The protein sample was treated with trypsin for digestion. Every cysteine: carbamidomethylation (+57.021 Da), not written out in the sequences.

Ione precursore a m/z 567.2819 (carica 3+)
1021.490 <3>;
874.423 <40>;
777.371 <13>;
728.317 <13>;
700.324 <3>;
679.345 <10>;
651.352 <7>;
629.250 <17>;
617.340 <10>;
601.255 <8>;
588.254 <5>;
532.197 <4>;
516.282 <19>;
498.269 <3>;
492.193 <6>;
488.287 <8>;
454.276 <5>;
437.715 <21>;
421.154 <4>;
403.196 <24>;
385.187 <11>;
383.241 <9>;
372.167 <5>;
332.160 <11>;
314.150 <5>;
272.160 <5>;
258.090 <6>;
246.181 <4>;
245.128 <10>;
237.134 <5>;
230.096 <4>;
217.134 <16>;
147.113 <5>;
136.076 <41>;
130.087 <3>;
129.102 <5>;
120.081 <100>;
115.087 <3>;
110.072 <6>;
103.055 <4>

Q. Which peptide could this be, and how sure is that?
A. PFSAIYFPCYAHVK (high, 99%)

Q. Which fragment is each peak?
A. 110.07 (immonium H), 120.08 (immonium F), 129.10 (y1-H2O), 130.09 (y1-NH3), 136.08 (immonium Y), 147.11 (y1), 217.13 (a2), 230.10 (PC-CO internal), 237.13 (HV internal), 245.13 (b2), 246.18 (y2), 258.09 (PC internal), 272.16 (SAI internal), 314.15 (b3-H2O), 332.16 (b3), 372.17 (YAH internal), 383.24 (y3), 385.19 (b4-H2O), 403.20 (b4), 421.15 (PCY internal), 437.72 (y7^2), 454.28 (y4), 488.29 (a5), 492.19 (PCYA internal), 498.27 (b5-H2O), 516.28 (b5), 532.20 (CYAH internal), 617.34 (y5), 629.25 (PCYAH internal), 651.35 (a6), 679.35 (b6), 728.32 (PCYAHV internal), 777.37 (y6), 874.42 (y7), 1021.49 (y8)

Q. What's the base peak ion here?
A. The peak at m/z 120.081 is immonium F: the immonium ion of phenylalanine.